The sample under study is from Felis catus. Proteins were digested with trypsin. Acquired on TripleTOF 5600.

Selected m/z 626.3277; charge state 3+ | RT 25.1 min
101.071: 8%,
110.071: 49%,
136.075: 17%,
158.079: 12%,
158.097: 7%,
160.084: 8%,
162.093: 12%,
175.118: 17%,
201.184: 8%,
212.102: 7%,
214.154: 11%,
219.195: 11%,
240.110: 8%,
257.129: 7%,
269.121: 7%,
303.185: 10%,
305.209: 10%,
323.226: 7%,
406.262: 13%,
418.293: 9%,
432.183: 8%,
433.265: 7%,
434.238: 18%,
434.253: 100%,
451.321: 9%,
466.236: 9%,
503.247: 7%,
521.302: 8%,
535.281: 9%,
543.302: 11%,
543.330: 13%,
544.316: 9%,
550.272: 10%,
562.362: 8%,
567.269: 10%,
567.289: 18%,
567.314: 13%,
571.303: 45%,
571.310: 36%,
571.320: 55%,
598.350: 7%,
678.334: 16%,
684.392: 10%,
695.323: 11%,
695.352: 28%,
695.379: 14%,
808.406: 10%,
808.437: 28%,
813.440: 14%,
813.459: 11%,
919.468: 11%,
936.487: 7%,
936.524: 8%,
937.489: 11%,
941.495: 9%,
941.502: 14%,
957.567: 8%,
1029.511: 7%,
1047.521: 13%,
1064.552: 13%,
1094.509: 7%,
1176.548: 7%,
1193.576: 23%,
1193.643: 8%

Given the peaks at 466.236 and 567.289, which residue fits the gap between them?
The observed gap, 101.053, agrees with the residue mass of threonine (T), 101.048.

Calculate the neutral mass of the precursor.
1875.961 Da, i.e. (m/z − 1.00728) × 3.

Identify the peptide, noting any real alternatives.
  (+304.21)-EHIEQQIQTYQR	99%

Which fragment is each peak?
- imm(Q), 101.071
- imm(H), 110.071
- imm(Y), 136.075
- y1, 175.118
- a1, 406.262
- b1, 434.253
- y3, 466.236
- b6^2, 535.281
- y4-NH3, 550.272
- y4, 567.289
- b2, 571.310
- y5-NH3, 678.334
- b3, 684.392
- y5, 695.352
- y6, 808.437
- b4, 813.440
- y7-NH3, 919.468
- y7, 936.487
- b5, 941.502
- y8-NH3, 1047.521
- y8, 1064.552
- y9-NH3, 1176.548
- y9, 1193.576